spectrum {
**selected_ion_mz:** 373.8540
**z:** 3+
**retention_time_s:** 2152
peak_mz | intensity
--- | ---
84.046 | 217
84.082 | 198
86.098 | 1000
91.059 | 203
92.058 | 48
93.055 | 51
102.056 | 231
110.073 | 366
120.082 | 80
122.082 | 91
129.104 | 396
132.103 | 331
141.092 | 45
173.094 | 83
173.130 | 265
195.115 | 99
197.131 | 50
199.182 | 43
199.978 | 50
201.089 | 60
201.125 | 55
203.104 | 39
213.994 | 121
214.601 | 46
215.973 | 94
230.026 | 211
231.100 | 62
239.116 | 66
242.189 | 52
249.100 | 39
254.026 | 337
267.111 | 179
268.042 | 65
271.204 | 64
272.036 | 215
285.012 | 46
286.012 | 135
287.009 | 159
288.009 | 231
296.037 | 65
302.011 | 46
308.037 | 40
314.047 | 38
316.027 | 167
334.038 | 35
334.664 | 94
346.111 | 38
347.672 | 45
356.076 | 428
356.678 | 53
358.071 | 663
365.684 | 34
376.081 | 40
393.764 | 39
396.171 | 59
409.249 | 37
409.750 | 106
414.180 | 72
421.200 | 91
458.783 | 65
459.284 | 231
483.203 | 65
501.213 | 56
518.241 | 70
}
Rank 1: HEFSKTEEL, 99%
Modified residues: none; Elemental formula: C49H74N12O18; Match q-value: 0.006; Source protein: X-linked retinitis pigmentosa GTPase regulator (RPGR, Q92834); Species: Homo sapiens
Fragment matches: 84.046 -> Imm-E-18, 84.082 -> Imm-K-17, 86.098 -> Imm-L/I, 102.056 -> Imm-E, 110.073 -> Imm-H, 120.082 -> Imm-F, 132.103 -> y1, 239.116 -> a2, 249.100 -> b2-18, 267.111 -> b2, 356.678 -> b6-18(2+), 365.684 -> b6(2+), 396.171 -> b3-18, 414.180 -> b3, 421.200 -> b7-18(2+), 483.203 -> b4-18, 501.213 -> b4

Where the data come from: Sample organism: Homo sapiens. Conditions of this sample: strain: HAP1; material: cultured cells; extract: HLA class I immunopeptides (W6/32 immunoprecipitation). The samples were not digested with a protease. MS2 spectra: HCD, acquired on Q Exactive HF.